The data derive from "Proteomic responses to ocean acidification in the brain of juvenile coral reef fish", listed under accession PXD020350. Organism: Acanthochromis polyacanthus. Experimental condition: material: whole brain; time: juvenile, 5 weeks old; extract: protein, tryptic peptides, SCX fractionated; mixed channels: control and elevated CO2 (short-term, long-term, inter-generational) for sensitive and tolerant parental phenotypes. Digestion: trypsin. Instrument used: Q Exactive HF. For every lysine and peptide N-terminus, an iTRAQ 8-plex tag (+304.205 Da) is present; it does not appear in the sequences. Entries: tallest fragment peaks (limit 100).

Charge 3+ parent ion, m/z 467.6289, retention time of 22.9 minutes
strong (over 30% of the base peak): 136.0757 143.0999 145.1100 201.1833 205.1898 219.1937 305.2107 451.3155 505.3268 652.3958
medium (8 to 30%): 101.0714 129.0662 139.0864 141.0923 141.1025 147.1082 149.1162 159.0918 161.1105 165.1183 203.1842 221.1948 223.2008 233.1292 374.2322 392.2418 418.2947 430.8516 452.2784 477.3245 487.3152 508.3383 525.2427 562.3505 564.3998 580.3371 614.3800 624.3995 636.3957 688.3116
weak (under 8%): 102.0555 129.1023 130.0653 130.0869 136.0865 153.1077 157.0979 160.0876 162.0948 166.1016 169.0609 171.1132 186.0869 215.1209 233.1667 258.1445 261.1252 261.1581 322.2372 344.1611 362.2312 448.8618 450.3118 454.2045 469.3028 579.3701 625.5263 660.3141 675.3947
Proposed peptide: SLFLGQK (prob. 99%)
Mods: only the fixed ones; Chemical formula: C51[13C]14H109N15[15N]2O16; Precursor error: +0.0 ppm; Backbone bonds with an ion: 6 of 6; Observed mass: 1399.865 Da
Fragment ions:
  451.3155 y_1 +K
  579.3701 y_2 +Q
  636.3957 y_3 +G
  392.2418 b_1 +S
  505.3268 b_2 +L
  652.3958 b_3 +F
  562.3505 y_2-NH3
  487.3152 b_2-H2O
  624.3995 a_3
  101.0714 Imm-Q
  305.2107 whole tag